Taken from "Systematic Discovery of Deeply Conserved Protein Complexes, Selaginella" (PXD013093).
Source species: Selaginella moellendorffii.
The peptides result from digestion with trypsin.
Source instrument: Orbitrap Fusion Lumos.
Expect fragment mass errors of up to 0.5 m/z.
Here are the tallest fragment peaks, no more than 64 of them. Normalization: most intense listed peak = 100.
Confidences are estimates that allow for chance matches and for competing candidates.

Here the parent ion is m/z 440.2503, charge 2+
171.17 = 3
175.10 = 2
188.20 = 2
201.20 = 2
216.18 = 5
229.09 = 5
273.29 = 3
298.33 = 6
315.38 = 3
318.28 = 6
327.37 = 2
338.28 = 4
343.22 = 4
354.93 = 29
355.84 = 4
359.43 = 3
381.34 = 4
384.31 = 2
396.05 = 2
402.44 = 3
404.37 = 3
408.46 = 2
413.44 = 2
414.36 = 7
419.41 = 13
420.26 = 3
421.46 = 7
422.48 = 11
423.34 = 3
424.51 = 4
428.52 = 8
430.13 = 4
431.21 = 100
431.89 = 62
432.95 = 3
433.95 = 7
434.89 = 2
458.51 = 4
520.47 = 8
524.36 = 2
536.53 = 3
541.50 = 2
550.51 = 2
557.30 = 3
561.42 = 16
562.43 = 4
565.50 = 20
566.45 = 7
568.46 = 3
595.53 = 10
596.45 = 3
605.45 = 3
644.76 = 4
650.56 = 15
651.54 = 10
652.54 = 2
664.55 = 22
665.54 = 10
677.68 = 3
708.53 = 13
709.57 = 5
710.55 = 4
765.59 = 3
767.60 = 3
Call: AVFIHHR
Certainty: moderate, 70%
Fragment matches: b(2) = 171.17, y(1) = 175.10, b(3) = 318.28, b(5) = 568.46